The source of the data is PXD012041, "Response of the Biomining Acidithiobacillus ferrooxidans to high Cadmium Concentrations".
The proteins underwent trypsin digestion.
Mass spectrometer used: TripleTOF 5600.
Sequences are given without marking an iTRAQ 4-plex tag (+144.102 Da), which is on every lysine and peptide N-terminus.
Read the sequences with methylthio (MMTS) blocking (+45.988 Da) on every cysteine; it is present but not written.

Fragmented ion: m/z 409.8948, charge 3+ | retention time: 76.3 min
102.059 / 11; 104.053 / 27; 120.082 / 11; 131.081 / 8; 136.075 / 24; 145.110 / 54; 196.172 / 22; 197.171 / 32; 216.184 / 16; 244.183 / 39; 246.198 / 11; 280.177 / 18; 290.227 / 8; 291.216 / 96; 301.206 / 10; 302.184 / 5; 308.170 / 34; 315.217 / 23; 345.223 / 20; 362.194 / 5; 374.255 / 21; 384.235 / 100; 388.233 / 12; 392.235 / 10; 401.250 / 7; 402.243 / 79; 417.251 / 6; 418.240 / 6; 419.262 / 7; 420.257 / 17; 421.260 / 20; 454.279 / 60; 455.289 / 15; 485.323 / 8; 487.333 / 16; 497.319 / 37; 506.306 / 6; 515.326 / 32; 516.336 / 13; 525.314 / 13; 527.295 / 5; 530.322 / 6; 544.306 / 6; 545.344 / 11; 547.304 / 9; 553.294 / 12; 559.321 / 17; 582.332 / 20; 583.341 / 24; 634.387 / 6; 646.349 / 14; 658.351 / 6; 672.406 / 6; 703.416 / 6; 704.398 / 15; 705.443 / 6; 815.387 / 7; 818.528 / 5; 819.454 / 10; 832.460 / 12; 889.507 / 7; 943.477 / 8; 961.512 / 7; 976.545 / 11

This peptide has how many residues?
The peptide is 9 residues long.

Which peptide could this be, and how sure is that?
VASLMGAYK - 90%

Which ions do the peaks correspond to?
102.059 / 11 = ?; 104.053 / 27 = immonium M; 120.082 / 11 = ?; 131.081 / 8 = ?; 136.075 / 24 = immonium Y; 145.110 / 54 = whole tag; 196.172 / 22 = ?; 197.171 / 32 = ?; 216.184 / 16 = a1; 244.183 / 39 = ?; 246.198 / 11 = ?; 280.177 / 18 = ?; 290.227 / 8 = ?; 291.216 / 96 = y1; 301.206 / 10 = ?; 302.184 / 5 = ?; 308.170 / 34 = ?; 315.217 / 23 = b2; 345.223 / 20 = ?; 362.194 / 5 = ?; 374.255 / 21 = a3; 384.235 / 100 = b3-H2O; 388.233 / 12 = ?; 392.235 / 10 = ?; 401.250 / 7 = ?; 402.243 / 79 = b3; 417.251 / 6 = ?; 418.240 / 6 = ?; 419.262 / 7 = ?; 420.257 / 17 = ?; 421.260 / 20 = ?; 454.279 / 60 = y2; 455.289 / 15 = ?; 485.323 / 8 = ?; 487.333 / 16 = a4; 497.319 / 37 = b4-H2O; 506.306 / 6 = ?; 515.326 / 32 = b4; 516.336 / 13 = ?; 525.314 / 13 = y3; 527.295 / 5 = ?; 530.322 / 6 = ?; 544.306 / 6 = ?; 545.344 / 11 = ?; 547.304 / 9 = ?; 553.294 / 12 = ?; 559.321 / 17 = ?; 582.332 / 20 = y4; 583.341 / 24 = ?; 634.387 / 6 = ?; 646.349 / 14 = ?; 658.351 / 6 = ?; 672.406 / 6 = ?; 703.416 / 6 = ?; 704.398 / 15 = ?; 705.443 / 6 = ?; 815.387 / 7 = ?; 818.528 / 5 = ?; 819.454 / 10 = ?; 832.460 / 12 = ?; 889.507 / 7 = ?; 943.477 / 8 = ?; 961.512 / 7 = ?; 976.545 / 11 = ?

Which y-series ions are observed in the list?
y1, y2, y3 and y4.

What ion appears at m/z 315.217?
The signal at m/z 315.217 corresponds to b2, namely the first 2 residues (VA), charge 1+.